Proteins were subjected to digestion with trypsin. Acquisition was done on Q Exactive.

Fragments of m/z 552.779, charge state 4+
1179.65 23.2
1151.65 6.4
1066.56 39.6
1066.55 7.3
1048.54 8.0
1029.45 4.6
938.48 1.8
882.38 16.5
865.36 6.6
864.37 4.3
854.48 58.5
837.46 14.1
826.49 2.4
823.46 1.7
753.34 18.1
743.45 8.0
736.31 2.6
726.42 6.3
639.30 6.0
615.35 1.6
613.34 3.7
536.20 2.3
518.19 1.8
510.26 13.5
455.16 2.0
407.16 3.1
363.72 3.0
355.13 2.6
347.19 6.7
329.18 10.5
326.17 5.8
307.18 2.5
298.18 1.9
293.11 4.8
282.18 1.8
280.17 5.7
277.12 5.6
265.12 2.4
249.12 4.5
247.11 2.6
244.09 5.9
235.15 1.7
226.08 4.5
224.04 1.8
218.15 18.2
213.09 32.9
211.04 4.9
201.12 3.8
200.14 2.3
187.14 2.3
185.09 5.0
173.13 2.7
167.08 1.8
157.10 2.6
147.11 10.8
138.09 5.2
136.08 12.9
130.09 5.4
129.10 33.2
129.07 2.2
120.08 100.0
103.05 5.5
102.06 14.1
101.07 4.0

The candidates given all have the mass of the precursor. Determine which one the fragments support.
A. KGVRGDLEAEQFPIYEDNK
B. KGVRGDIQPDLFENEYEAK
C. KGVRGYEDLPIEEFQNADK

Choice B (KGVRGDIQPDLFENEYEAK). Matches (b and y ions) = 5 for A, 15 for B and 2 for C.

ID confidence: almost certain
Labelled peaks:
- imm. F, 120.08
- b8, 854.48
- b10, 1066.56
- y1-H2O, 129.10
- internal PD, 213.09
- b11, 1179.65
- y2, 218.15
- y6, 753.34
- y7, 882.38
- imm. E, 102.06
- b8-NH3, 837.46
- y4, 510.26
- imm. Y, 136.08
- y1, 147.11
- y3-H2O, 329.18
- y3, 347.19
- y7-NH3, 865.36
- a11, 1151.65
- b7, 726.42
- y5, 639.30
- internal EN, 244.09
- internal PDL, 326.17
- internal FE, 277.12
- y1-NH3, 130.09
- internal PD-CO, 185.09
- internal EY, 293.11
- y8, 1029.45
- internal EN-H2O, 226.08
- internal FE-CO, 249.12
- y7-H2O, 864.37
- imm. Q, 101.07
- y2-NH3, 201.12
- b6, 613.34
- internal NEY, 407.16
- b7(2+), 363.72
- internal GV, 157.10
- y6-NH3, 736.31
- b6(2+), 307.18
- internal EY-CO, 265.12
- a8, 826.49
- internal ENEY, 536.20
- y2-H2O, 200.14